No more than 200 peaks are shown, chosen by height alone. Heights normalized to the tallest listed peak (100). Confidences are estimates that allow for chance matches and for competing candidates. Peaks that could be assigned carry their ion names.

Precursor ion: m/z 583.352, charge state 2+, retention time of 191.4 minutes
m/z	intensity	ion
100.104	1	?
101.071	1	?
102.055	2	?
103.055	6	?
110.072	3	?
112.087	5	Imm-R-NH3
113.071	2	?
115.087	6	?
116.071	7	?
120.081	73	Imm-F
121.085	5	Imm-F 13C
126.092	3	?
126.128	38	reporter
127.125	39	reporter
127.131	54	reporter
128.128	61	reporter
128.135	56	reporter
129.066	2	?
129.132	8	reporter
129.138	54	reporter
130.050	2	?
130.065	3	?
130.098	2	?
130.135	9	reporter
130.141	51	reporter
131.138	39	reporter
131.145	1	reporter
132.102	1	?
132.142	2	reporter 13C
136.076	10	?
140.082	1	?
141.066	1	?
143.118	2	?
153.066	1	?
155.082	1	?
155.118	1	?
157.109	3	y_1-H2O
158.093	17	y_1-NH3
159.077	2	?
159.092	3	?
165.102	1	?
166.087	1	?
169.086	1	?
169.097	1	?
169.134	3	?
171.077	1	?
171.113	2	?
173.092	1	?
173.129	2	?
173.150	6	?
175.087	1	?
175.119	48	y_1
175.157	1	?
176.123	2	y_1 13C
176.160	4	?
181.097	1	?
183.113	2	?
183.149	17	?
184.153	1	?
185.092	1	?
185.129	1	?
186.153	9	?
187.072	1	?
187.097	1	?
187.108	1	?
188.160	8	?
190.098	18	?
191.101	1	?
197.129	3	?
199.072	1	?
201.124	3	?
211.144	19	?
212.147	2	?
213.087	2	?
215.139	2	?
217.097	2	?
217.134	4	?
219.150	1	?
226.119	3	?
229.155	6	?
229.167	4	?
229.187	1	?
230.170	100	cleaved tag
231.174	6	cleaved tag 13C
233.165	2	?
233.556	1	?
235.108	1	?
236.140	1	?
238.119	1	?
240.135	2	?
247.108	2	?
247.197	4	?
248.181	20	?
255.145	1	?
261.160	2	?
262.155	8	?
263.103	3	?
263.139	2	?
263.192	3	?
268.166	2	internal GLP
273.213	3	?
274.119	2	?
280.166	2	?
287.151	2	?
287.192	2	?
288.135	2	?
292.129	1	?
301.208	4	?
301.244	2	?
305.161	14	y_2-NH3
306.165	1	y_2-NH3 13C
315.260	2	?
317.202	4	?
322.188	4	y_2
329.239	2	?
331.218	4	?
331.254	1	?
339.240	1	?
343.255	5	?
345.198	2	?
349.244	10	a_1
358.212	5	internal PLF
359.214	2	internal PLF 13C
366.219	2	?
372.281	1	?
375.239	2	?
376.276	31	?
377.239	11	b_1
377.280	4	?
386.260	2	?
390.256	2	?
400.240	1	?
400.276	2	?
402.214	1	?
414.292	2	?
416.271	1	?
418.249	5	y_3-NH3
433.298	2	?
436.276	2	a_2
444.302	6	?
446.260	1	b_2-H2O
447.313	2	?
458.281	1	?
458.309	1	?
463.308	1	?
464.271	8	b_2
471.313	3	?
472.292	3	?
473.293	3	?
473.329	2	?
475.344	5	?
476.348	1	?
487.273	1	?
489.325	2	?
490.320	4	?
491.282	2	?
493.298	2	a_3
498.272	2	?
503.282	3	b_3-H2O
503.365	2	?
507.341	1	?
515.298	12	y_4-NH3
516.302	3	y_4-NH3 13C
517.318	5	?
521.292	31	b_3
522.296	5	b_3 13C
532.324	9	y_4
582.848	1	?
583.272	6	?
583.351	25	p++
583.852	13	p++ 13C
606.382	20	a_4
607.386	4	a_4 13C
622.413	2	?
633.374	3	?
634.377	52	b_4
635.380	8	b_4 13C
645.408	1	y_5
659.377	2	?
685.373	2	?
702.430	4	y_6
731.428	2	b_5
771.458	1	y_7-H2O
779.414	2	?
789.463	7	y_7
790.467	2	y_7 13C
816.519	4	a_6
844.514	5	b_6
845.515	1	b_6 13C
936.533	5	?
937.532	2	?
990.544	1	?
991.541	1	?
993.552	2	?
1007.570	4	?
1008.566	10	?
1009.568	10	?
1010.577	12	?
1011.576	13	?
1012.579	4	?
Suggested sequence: (tmt)-FSGLPLFR - 0.99
Modified residues: a TMT 6/10/11-plex tag on the N-terminus
Elemental formula: C54[13C]4H89N12[15N]O12
Monoisotopic mass: 1164.6858 Da
Backbone bonds with an ion: 7 of 7
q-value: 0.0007
From protein: Uncharacterized protein (EMIHUDRAFT_450046, R1EXD8)
Protein positions: 87-94
Species: Emiliania huxleyi
Precursor neutral mass: 1164.689 Da
Residues whose order the peaks leave open: none

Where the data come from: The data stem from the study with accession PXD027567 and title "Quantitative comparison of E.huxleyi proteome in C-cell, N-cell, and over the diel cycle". The sample was taken from Emiliania huxleyi. Proteins were cut into peptides with trypsin. Fragmentation: HCD; instrument: Q Exactive HF.